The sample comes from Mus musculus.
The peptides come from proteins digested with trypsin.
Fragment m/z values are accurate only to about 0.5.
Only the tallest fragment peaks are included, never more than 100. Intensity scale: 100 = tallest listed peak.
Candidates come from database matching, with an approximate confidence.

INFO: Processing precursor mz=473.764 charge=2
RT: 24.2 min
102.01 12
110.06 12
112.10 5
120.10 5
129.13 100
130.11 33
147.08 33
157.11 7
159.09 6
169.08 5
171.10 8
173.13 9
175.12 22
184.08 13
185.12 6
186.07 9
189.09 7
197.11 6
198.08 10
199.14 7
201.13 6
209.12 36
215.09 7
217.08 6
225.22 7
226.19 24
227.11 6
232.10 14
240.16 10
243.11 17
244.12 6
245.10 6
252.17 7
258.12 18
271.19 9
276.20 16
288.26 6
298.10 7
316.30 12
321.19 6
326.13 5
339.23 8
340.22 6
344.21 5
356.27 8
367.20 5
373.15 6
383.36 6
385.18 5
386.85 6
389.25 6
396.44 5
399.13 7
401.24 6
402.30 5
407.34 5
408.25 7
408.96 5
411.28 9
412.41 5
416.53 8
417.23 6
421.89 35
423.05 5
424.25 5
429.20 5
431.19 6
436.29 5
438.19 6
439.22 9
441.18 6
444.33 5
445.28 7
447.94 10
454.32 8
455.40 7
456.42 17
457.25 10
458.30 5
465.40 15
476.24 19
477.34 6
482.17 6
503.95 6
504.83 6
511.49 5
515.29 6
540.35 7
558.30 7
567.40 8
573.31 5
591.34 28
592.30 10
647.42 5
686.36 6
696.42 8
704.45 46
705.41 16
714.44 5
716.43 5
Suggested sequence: NKLDSLEK - confident, 99%
Modifications: none; Share of listed intensity explained: 38%; Bonds covered: 6 of 7; Precursor neutral mass: 945.513 Da
Marked peaks:
m/z 129.13: y1-H2O
m/z 704.45: y6
m/z 147.08: y1
m/z 591.34: y5
m/z 226.19: b2-NH3
m/z 476.24: y4
m/z 258.12: y2-H2O
m/z 243.11: b2
m/z 705.41: y6 iso1
m/z 276.20: y2
m/z 592.30: y5 iso1
m/z 454.32: b4-NH3
m/z 339.23: b3-NH3
m/z 356.27: b3
m/z 225.22: b2-H2O
m/z 558.30: b5
m/z 540.35: b5-H2O
m/z 686.36: y6-H2O
m/z 477.34: y4 iso1
m/z 389.25: y3
m/z 573.31: y5-H2O